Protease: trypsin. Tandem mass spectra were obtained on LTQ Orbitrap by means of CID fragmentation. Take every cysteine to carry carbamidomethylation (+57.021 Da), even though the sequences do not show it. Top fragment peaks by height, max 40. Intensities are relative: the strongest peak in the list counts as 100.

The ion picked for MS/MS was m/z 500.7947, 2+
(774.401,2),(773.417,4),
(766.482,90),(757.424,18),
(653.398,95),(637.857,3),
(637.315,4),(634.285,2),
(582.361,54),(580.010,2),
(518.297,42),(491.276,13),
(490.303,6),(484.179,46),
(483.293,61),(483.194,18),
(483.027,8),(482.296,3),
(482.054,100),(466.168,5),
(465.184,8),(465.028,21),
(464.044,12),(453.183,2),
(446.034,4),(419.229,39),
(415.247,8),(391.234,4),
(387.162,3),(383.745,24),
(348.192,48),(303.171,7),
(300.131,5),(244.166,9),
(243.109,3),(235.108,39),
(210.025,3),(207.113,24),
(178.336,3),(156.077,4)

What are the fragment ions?
244.166 y2 | 483.293 y5 | 582.361 y6 | 653.398 y7 | 766.482 y8 | 383.745 y8(2+) | 235.108 b2 | 348.192 b3 | 419.229 b4 | 518.297 b5 | 757.424 b8 | 207.113 a2 | 391.234 a4 | 490.303 a5

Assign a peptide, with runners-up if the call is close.
#1 AYLAVPAAPK: 99%

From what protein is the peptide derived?
Bifunctional autolysin (atl, P0C5Z8), residues 754 to 763 (not unique: other genes encoding it, 16).

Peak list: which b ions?
b2, b3, b4, b5 and b8.

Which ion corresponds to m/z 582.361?
That peak, m/z 582.361, is y6: the last 6 residues (VPAAPK), charge 1+.